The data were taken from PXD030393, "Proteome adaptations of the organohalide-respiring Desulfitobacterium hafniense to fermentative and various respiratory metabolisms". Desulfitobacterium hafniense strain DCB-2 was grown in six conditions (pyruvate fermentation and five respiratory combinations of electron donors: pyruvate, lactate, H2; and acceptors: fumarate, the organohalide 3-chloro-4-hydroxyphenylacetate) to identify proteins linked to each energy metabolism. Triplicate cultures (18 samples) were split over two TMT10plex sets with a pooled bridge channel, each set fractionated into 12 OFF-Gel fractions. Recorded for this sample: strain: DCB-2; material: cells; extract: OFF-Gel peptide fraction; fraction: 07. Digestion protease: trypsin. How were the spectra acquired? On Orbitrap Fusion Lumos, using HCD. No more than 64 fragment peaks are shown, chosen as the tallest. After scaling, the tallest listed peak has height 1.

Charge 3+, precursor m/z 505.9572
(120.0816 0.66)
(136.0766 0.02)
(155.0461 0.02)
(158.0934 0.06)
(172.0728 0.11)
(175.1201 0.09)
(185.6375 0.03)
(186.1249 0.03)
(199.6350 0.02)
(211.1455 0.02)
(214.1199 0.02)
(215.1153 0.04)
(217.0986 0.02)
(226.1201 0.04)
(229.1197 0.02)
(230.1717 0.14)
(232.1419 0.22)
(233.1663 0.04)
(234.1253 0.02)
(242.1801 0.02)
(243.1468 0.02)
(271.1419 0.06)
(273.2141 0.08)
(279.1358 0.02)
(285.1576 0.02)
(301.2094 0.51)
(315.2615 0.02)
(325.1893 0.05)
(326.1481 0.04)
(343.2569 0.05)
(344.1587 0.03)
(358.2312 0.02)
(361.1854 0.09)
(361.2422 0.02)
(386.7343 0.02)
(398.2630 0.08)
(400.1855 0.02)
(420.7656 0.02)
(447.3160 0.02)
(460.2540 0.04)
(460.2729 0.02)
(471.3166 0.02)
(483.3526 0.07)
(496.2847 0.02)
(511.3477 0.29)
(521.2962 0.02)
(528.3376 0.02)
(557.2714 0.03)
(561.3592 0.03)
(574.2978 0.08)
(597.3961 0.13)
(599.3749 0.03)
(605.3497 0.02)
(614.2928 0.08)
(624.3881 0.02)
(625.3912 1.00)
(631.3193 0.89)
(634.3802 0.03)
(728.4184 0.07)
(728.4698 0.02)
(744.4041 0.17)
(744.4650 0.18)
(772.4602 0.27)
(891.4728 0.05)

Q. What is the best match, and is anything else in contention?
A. [TMT6plex]-APLNFIGNVEGR (prob. 99%)

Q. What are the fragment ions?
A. y1 (175.1201), y2 (232.1419), y3 (361.1854), y4 (460.2540), y5 (574.2978), y6 (631.3193), y7 (744.4041), y8 (891.4728), b1 (301.2094), b2 (398.2630), b3 (511.3477), b4 (625.3912), b5 (772.4602), y1-17 (158.0934), y2-17 (215.1153), y3-17 (344.1587), y5-17 (557.2714), y5-17^2 (279.1358), y6-17 (614.2928), a1 (273.2141), a3 (483.3526), a4 (597.3961), a5 (744.4650), internal-GN (172.0728), internal-NV-28 (186.1249), internal-PL (211.1455), internal-NV (214.1199), internal-VE (229.1197), internal-GNV (271.1419), internal-IGN (285.1576), internal-PLN (325.1893), internal-GNVE (400.1855), imm F (120.0816), whole tag (230.1717)

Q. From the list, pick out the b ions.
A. b1, b2, b3, b4 and b5.

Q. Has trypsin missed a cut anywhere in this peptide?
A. There are none.

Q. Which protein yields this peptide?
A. Phosphate acyltransferase (plsX, B8FRS7), residues 199 to 210.

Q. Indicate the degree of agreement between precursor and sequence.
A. Computed m/z 505.9542, giving +5.9 ppm error.